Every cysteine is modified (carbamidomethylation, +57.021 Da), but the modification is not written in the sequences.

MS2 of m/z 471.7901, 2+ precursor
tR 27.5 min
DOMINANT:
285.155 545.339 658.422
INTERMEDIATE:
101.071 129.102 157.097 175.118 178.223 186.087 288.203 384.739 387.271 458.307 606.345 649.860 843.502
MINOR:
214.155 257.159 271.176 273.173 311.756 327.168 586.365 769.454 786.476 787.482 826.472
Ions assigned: 101.071 is immonium Q, 129.102 is a2, 157.097 is b2, 175.118 is y1, 186.087 is int. GQ, 257.159 is a3, 271.176 is y2-NH3, 273.173 is y5^2, 285.155 is b3, 288.203 is y2, 384.739 is y7-H2O^2, 387.271 is y3, 458.307 is y4, 545.339 is y5, 658.422 is y6, 769.454 is y7-NH3, 786.476 is y7, 826.472 is y8-NH3, 843.502 is y8
Peptide matches:
  VGQISAVIR (prob. 0.99)
Molecular formula: C41H75N13O12 | Theoretical neutral mass: 941.5658 Da | Precursor error: -0.2 ppm | Cleavages seen: 8 of 8 | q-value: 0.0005 | Protein match: Large ribosomal subunit protein uL6 (rplF, A0QSG4) | Location: 142-150 | Species: Mycolicibacterium smegmatis | Residues whose order the peaks leave open: none

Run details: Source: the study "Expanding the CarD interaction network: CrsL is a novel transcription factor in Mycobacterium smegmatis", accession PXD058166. Species of origin: Mycolicibacterium smegmatis. Experimental condition: material: cells; genotype: CarD-FLAG; treatment: anhydrotetracycline induction; dose: 1 ng/mL anhydrotetracycline; time: stationary phase (24 h); medium: Middlebrook 7H9 with 0.2% glycerol and 0.05% Tween 80; extract: anti-FLAG immunoprecipitation eluate. Protein digestion was performed with trypsin. The instrument was Orbitrap Fusion Lumos, and the fragmentation method was HCD.